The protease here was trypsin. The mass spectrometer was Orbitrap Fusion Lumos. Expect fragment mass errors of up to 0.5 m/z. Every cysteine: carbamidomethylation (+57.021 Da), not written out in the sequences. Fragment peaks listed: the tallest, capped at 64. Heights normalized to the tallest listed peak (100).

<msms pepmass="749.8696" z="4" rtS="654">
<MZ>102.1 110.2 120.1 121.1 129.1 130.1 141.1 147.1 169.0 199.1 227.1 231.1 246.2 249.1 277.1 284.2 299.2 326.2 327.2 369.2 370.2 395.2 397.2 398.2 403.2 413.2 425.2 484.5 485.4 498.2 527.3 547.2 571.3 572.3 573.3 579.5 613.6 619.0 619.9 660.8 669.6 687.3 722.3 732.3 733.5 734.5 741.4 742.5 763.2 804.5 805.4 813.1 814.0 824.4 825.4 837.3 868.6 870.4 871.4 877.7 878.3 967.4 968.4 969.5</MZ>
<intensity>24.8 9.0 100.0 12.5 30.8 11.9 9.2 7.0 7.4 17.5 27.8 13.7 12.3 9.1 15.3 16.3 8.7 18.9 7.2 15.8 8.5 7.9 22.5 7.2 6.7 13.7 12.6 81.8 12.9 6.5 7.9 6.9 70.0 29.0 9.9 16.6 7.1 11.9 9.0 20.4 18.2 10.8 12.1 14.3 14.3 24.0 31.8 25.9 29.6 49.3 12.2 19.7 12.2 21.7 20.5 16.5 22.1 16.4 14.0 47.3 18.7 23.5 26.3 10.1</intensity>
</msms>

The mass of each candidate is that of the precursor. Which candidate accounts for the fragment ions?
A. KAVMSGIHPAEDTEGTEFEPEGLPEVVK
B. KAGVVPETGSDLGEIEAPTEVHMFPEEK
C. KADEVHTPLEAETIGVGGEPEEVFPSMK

Answer: A (KAVMSGIHPAEDTEGTEFEPEGLPEVVK). Matched b and y ion counts: 16 for A, 4 for B and 8 for C.

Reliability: secure
Annotation: {"Imm-H": 110.2, "Imm-F": 120.1, "y1-H2O": 129.1, "y1": 147.1, "y2": 246.2, "b3": 299.2, "b4-NH3 or b8²⁺": 413.2, "y9²⁺": 484.5, "y5": 571.3, "y5 13C": 572.3, "b12²⁺": 619.0, "b7": 687.3, "y7": 741.4, "b16²⁺": 813.1, "b8": 824.4, "y8": 870.4, "b17²⁺": 877.7, "y9": 967.4}